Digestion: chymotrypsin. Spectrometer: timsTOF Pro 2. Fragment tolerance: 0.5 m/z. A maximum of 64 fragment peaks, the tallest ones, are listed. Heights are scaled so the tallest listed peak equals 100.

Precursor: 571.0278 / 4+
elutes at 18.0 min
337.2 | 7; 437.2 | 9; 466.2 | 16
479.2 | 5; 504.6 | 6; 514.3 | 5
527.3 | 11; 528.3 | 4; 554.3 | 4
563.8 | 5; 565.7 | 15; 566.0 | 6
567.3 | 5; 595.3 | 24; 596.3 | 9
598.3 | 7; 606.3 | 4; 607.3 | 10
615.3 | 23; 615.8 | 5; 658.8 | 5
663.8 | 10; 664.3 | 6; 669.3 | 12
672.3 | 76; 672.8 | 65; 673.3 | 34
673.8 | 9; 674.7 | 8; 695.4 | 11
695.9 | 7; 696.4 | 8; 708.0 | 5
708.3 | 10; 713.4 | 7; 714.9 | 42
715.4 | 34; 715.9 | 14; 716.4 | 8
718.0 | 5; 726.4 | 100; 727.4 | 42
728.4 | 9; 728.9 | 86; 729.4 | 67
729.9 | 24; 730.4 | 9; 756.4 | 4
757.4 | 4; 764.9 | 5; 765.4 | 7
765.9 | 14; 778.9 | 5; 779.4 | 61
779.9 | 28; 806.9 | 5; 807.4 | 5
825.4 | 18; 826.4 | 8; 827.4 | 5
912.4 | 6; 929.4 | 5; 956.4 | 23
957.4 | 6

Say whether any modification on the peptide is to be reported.
The answer is no.

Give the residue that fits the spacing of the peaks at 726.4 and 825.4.
Between the peaks lies a gap of 99.0, matching valine (V), for which the residue mass is 99.1.

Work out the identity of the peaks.
527.3 = y4, 528.3 = y4 iso1, 598.3 = y5, 615.3 = b11^2, 669.3 = y6, 672.3 = b6 or b12^2, 708.3 = y7-H2O, 715.4 = a7, 726.4 = y7, 727.4 = y7 iso1, 728.9 = b13^2, 806.9 = b15^2, 825.4 = y8, 826.4 = y8 iso1

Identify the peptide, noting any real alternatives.
DNARQSAERNSNLVGAAHEEL - firm, 99%

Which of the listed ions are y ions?
y4, y5, y6, y7 and y8.

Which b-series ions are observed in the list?
b11, b13 and b15.